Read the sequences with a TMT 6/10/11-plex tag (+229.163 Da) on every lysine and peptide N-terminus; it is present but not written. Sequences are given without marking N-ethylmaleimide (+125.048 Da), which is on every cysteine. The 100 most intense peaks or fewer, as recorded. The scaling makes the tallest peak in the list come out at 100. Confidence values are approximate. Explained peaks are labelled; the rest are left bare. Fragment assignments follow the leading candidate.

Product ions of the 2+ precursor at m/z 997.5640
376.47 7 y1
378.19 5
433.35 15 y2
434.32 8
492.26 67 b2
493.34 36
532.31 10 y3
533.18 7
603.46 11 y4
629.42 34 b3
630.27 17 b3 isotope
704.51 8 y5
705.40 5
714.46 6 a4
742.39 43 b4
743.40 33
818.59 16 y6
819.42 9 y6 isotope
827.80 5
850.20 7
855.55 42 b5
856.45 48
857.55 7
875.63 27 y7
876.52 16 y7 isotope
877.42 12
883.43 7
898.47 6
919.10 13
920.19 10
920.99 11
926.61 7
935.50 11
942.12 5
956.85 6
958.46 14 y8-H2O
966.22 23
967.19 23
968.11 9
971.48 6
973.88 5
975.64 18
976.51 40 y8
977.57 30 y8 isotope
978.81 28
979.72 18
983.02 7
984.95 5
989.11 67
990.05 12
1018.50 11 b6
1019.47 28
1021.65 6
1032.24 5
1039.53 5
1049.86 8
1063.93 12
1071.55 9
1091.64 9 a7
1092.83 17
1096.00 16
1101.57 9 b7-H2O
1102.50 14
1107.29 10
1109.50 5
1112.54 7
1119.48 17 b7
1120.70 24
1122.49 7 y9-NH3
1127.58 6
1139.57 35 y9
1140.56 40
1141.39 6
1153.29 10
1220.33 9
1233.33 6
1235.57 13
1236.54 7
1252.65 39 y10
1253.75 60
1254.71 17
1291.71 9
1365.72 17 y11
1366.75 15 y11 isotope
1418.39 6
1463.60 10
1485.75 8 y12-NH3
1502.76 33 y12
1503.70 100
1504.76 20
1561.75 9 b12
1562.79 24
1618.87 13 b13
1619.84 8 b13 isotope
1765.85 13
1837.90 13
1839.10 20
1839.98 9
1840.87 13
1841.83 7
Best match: FDHILYTGNTAVGK
Assignment confidence: 0.99
Formula: C86[13C]8H146N20[15N]2O25
Monoisotopic mass: 1993.1039 Da
Cleavages seen: 12 of 13
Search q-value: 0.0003
Order not fixed by the main ion series: F1-D2

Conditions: The analysed material came from Mus musculus. Protease: trypsin. Mass spectrometer LTQ Orbitrap Velos, fragmentation CID. MS2 resolution: low (0.5 m/z tolerance).